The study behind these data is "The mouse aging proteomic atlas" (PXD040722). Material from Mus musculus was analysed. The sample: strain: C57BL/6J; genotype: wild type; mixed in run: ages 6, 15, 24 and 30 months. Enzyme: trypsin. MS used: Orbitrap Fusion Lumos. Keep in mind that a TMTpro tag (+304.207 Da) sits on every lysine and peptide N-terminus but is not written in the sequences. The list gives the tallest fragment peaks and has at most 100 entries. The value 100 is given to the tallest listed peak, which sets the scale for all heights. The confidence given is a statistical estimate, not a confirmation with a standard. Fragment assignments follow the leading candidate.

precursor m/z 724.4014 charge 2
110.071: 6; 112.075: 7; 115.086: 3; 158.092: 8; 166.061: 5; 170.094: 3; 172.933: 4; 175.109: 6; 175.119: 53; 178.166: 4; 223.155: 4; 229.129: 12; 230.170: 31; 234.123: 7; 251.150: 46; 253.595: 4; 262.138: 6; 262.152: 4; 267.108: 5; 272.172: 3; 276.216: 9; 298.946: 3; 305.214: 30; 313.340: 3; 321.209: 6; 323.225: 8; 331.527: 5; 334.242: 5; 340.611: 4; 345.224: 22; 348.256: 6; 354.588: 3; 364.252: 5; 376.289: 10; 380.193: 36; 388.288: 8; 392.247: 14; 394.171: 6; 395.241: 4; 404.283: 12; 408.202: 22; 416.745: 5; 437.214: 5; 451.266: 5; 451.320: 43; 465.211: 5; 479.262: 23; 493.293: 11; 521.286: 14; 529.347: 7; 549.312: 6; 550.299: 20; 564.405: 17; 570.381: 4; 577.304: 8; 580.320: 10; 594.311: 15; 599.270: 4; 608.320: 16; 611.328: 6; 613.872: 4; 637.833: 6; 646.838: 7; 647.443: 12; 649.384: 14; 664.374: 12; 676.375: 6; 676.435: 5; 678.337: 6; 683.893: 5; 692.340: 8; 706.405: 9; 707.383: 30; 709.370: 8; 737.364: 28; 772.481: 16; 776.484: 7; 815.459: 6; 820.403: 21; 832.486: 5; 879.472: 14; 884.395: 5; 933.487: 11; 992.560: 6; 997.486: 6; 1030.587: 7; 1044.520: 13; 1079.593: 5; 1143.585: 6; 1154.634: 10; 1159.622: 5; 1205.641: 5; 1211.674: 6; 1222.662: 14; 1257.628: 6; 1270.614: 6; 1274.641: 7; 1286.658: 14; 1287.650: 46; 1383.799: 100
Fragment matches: y1 (451.32), y2 (564.41), b1 (392.25), b3 (608.32), b4 (737.36), b5 (884.40), b6 (997.49), y3-CH4SO (647.44), y4-CH4SO (776.48), y6-CH4SO (992.56), b5-CH4SO (820.40), b6-CH4SO (933.49), a1 (364.25), a4 (709.37), cleaved tag (305.21)
Top candidate: SSEEM[+15.9949]IK
Probability correct: 90%
Other possibilities: none
Mods: oxidation on M5; Chemical formula: C49[13C]14H108N10[15N]4O21S; Share of listed intensity explained: 20%; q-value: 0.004; Protein match: Synergin gamma (Synrg, Q5SV85)